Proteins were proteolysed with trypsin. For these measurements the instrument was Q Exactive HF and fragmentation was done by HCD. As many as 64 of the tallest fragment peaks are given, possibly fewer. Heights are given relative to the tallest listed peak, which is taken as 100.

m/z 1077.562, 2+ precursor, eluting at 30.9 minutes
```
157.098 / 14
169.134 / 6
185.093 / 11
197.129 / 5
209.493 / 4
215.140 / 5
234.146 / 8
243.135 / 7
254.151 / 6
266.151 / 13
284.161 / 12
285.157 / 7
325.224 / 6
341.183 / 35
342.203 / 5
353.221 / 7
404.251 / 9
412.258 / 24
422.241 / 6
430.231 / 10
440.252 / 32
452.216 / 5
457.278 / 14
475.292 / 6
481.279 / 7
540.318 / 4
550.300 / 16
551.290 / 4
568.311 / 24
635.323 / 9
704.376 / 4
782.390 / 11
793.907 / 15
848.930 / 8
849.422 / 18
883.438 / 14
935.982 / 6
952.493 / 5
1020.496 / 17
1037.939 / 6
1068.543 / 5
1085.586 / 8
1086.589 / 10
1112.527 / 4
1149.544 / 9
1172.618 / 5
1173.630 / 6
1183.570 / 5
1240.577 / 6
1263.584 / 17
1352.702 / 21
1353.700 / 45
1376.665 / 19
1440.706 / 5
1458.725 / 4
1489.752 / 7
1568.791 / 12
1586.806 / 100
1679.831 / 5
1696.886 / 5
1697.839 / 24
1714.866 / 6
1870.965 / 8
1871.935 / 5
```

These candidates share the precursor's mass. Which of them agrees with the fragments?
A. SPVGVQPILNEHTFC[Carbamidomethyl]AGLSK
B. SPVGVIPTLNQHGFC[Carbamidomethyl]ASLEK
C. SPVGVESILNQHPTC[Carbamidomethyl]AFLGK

Pick A, SPVGVQPILNEHTFC[Carbamidomethyl]AGLSK.

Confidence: 99%
Peak identities: 157.098 = a2; 169.134 = internal PV-CO; 185.093 = b2; 197.129 = internal PV; 234.146 = y2; 254.151 = internal PVG; 266.151 = b3-H2O; 284.161 = b3; 285.157 = internal GVQ; 341.183 = b4; 353.221 = internal PVGV; 404.251 = y4; 412.258 = a5; 422.241 = b5-H2O; 440.252 = b5; 457.278 = y5-H2O; 475.292 = y5; 481.279 = internal PVGVQ; 540.318 = a6; 550.300 = b6-H2O; 551.290 = b6-NH3; 568.311 = b6; 635.323 = y6; 704.376 = internal PILNEH; 782.390 = y7; 793.907 = y14++; 848.930 = y15-H2O++; 849.422 = y15-NH3++; 883.438 = y8; 935.982 = y17++; 1020.496 = y9; 1149.544 = y10; 1263.584 = y11; 1376.665 = y12; 1489.752 = y13; 1568.791 = y14-H2O; 1586.806 = y14; 1679.831 = b15; 1697.839 = y15-NH3; 1714.866 = y15; 1870.965 = y17